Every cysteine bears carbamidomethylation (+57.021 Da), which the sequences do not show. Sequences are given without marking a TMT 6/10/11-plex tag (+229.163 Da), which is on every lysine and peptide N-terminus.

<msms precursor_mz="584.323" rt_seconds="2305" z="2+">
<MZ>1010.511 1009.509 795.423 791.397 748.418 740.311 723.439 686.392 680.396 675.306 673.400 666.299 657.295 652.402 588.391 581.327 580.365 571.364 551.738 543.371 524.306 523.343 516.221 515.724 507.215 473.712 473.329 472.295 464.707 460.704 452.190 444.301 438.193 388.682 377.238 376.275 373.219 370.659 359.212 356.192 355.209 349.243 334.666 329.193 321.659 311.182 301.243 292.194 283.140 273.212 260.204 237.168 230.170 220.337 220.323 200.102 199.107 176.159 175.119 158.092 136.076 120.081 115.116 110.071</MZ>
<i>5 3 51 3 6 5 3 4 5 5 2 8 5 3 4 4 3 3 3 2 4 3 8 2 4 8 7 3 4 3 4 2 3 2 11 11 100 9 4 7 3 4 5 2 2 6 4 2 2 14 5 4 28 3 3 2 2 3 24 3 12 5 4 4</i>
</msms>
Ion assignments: y1 +R at 175.119, y3 +PT at 373.219, y7 at 791.397, b1 +F at 377.238, b2 +F at 524.306, b3 +G at 581.327, b4 +V at 680.396, b5 +D at 795.423, y1-NH3 at 158.092, y3-H2O at 355.209, y3-NH3 at 356.192, a1 at 349.243, a4 at 652.402, int PT at 199.107, imm F at 120.081, tag ion at 230.170
Call: FFGVDPTR (99%)
Modifications: only the fixed ones
Formula: C52[13C]4H83N12[15N]O14
Monoisotopic mass: 1166.6287 Da
Share of listed intensity explained: 54%
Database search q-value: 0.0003
Order not fixed by the main ion series: P6-T7

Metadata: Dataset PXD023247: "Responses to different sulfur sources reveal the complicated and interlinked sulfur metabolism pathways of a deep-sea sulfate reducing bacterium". The analysed material came from Oceanidesulfovibrio marinus. Sample conditions: run type: fraction series; strain: CS1; material: cells. Digested with trypsin. Measured on Q Exactive Plus (HCD).